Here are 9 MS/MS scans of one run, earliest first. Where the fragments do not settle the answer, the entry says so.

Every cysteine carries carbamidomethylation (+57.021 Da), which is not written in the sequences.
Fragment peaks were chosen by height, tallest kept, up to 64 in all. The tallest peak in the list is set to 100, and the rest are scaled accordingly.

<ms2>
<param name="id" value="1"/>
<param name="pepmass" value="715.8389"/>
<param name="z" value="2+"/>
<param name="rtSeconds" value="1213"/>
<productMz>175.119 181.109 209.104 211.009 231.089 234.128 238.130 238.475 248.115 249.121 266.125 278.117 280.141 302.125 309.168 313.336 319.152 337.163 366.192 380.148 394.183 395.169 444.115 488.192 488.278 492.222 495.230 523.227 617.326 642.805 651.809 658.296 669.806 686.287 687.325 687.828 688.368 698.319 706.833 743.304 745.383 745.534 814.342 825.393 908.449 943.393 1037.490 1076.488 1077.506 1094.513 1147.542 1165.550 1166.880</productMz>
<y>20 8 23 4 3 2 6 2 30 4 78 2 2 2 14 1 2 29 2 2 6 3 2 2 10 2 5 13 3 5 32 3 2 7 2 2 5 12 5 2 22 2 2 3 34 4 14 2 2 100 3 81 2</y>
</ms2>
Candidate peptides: no confident match

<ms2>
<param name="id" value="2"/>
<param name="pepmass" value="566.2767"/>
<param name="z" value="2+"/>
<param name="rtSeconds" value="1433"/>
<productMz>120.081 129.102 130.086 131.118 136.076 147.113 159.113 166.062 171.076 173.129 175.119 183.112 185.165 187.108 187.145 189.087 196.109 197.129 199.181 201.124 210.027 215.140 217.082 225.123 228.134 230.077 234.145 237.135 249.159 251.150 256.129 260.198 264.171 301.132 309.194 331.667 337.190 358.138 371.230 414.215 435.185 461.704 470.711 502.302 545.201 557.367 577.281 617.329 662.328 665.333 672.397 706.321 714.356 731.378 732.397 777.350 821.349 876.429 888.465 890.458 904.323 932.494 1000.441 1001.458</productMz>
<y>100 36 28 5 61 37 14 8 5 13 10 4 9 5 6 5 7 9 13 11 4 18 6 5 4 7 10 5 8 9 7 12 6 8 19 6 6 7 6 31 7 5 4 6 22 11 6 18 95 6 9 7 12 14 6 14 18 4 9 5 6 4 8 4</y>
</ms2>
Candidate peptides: no confident match
Several fragments fit a peptide of similar m/z: YIHYEDFNDNQIK, charge 3, m/z 566.93; its peaks: 147.11 is y1 | 260.20 is y2 | 414.22 is b3 | 502.30 is y4 | 577.28 is b4 | 617.33 is y5 | 706.32 is b5 | 821.35 is b6

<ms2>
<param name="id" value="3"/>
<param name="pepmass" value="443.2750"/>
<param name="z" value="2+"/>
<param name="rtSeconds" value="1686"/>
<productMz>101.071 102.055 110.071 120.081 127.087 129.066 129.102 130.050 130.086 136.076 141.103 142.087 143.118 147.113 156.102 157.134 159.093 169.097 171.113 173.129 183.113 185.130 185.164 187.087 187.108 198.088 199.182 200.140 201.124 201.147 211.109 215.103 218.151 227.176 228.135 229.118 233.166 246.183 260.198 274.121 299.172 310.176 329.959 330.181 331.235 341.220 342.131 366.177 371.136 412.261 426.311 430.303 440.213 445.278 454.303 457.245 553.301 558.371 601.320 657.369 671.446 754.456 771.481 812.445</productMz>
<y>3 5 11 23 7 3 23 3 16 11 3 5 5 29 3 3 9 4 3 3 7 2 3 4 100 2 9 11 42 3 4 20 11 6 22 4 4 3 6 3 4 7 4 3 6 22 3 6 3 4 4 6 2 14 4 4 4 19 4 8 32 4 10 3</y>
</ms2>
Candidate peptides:
  DVIINIAK [95%]
Calculated mass: 884.5331 Da
Share of listed intensity explained: 62%
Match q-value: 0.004
Residues whose order the peaks leave open: D1-V2
Interpreted peaks: 129.10 is y1-H2O | 130.09 is y1-NH3 | 147.11 is y1 | 157.13 is int IA-CO | 185.13 is int IA | 187.11 is a2 | 199.18 is int II-CO | 200.14 is y2-H2O | 201.12 is y2-NH3 | 215.10 is b2 | 218.15 is y2 | 227.18 is int II | 228.14 is int IN | 299.17 is int NIA | 310.18 is b3-H2O | 331.24 is y3 | 341.22 is int IIN | 445.28 is y4 | 454.30 is int IINI | 671.45 is y6

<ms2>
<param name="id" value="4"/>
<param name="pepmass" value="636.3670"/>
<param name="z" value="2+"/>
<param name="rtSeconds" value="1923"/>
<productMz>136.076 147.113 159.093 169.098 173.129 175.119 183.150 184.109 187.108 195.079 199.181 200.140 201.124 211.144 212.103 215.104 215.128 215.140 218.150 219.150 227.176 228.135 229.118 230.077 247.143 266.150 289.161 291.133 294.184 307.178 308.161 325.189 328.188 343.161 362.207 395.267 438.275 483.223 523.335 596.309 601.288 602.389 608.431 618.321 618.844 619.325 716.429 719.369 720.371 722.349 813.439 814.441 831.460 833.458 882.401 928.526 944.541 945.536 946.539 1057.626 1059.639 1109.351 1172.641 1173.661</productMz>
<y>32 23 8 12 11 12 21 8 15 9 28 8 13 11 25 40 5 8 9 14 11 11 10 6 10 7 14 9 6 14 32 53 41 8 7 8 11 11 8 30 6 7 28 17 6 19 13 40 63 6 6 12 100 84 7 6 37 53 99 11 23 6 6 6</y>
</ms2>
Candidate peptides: none found
Several fragments fit a peptide of similar m/z: NPILLTSLENR, charge 2, m/z 635.36; its peaks: 175.12 is y1 | 212.10 is b2 | 289.16 is y2 | 325.19 is b3 | 438.28 is b4 | 618.32 is y5 | 719.37 is y6 | 945.54 is y8

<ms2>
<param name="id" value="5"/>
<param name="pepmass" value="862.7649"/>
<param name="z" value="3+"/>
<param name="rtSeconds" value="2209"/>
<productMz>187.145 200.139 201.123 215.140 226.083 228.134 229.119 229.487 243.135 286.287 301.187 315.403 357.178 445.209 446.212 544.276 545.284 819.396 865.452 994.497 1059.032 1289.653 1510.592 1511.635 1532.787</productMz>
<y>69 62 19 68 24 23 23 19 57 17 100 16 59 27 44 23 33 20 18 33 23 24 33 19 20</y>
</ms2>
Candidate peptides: no peptide assigned

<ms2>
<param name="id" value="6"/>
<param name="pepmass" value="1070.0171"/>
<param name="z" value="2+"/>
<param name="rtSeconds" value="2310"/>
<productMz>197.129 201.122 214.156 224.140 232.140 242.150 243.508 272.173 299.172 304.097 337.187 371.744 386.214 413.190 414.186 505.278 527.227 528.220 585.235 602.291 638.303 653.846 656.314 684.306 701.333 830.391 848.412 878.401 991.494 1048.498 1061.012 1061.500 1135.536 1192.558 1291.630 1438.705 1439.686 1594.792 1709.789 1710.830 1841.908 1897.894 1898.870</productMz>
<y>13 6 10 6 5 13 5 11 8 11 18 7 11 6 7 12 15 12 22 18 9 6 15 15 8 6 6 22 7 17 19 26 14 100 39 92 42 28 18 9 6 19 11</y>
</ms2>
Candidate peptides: unassigned

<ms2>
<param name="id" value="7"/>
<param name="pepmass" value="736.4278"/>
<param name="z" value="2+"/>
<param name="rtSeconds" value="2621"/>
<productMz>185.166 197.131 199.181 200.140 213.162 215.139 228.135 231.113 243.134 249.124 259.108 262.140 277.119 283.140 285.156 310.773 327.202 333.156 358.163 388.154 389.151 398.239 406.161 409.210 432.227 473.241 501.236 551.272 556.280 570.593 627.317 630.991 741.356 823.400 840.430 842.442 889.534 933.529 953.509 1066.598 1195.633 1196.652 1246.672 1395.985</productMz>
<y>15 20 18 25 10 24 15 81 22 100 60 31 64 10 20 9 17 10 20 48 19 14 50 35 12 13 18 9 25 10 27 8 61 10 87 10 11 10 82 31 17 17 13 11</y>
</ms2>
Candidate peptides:
  LEDILPGVIIFDK [30%]
Interpreted peaks: 215.14 is a2 | 243.13 is b2 | 262.14 is y2 | 358.16 is b3 | 409.21 is y3
Probable second peptide in the scan: EFEIIVNAFFDK, charge 2, m/z 736.38; its peaks: 277.12 is b2 | 406.16 is b3 | 556.28 is y4 | 627.32 is y5 | 741.36 is y6 | 840.43 is y7 | 953.51 is y8 | 1066.60 is y9 | 1195.63 is y10

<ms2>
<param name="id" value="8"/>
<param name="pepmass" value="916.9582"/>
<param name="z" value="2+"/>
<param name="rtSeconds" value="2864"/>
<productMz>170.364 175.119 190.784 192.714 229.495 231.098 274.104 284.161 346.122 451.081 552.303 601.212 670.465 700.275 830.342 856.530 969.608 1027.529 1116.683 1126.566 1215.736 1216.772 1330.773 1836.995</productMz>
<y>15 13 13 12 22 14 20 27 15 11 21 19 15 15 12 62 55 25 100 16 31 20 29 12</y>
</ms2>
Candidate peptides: unidentified
Several fragments fit a peptide of similar m/z: SGETEDVFIADLVVALR, charge 2, m/z 917.49; its peaks: 175.12 is y1 | 274.10 is b3 | 670.47 is y6 | 856.53 is y8 | 969.61 is y9 | 1116.68 is y10 | 1330.77 is y12

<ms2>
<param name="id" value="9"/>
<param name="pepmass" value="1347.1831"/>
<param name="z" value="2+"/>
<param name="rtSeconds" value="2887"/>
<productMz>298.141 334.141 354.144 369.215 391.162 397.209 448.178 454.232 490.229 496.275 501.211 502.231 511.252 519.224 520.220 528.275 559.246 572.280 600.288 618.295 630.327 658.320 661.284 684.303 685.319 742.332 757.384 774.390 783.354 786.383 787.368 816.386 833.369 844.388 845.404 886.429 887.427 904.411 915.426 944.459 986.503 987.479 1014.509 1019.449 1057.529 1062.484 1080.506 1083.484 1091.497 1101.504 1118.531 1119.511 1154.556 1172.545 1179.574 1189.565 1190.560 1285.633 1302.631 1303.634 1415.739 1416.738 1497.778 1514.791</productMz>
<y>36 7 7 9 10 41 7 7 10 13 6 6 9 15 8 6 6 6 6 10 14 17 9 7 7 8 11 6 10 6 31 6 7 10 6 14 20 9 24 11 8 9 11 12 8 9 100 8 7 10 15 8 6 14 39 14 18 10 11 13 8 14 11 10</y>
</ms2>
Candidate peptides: none found

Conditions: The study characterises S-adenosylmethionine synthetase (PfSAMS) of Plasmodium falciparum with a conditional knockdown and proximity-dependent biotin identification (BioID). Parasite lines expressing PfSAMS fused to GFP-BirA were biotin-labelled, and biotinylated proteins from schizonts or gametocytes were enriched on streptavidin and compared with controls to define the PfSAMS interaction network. Experimental condition: organism: Plasmodium falciparum; strain: NF54; extract: streptavidin pull-down of biotinylated proteins; method: nanoLC-MS/MS Orbitrap Exploris 480 DDA positive mode. Cleavage enzyme: trypsin. Fragmentation mode: HCD.